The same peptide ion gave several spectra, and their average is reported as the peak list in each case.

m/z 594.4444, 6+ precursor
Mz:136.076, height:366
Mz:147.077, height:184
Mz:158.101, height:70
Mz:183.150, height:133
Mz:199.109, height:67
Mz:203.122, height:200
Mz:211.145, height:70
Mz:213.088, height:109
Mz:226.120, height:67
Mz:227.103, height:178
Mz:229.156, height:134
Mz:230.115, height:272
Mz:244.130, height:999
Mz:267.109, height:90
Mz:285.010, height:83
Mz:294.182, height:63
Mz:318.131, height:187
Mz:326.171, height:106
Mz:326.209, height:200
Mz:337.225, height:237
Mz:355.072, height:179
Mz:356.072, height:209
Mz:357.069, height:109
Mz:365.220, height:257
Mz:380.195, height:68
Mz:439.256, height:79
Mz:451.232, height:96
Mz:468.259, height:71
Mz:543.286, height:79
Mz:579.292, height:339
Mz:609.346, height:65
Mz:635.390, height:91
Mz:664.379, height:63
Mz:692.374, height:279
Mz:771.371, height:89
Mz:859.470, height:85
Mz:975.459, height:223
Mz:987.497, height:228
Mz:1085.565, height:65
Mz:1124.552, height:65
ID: QEN[+0.9840]VYYYITTLNENYHMPAMPEGAEEGIRK
Reliability: 0.25
Other contenders: QENVYYYITTLNEN[+0.9840]YHMPAMPEGAEEGIRK [0.15]; QENVYYYITTLN[+0.9840]ENYHMPAMPEGAEEGIRK [0.15]
Annotation, assuming the first:
Mz:136.076, height:366, label:immonium Y
Mz:147.077, height:184, label:?
Mz:158.101, height:70, label:?
Mz:183.150, height:133, label:?
Mz:199.109, height:67, label:?
Mz:203.122, height:200, label:?
Mz:211.145, height:70, label:?
Mz:213.088, height:109, label:?
Mz:226.120, height:67, label:?
Mz:227.103, height:178, label:?
Mz:229.156, height:134, label:?
Mz:230.115, height:272, label:a2
Mz:244.130, height:999, label:?
Mz:267.109, height:90, label:?
Mz:285.010, height:83, label:?
Mz:294.182, height:63, label:?
Mz:318.131, height:187, label:?
Mz:326.171, height:106, label:?
Mz:326.209, height:200, label:?
Mz:337.225, height:237, label:?
Mz:355.072, height:179, label:?
Mz:356.072, height:209, label:?
Mz:357.069, height:109, label:?
Mz:365.220, height:257, label:?
Mz:380.195, height:68, label:?
Mz:439.256, height:79, label:?
Mz:451.232, height:96, label:?
Mz:468.259, height:71, label:?
Mz:543.286, height:79, label:y10^2+
Mz:579.292, height:339, label:?
Mz:609.346, height:65, label:?
Mz:635.390, height:91, label:?
Mz:664.379, height:63, label:?
Mz:692.374, height:279, label:?
Mz:771.371, height:89, label:?
Mz:859.470, height:85, label:y8
Mz:975.459, height:223, label:?
Mz:987.497, height:228, label:?
Mz:1085.565, height:65, label:y10
Mz:1124.552, height:65, label:?

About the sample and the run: The sample was obtained from Escherichia coli. Precursors were fragmented using HCD.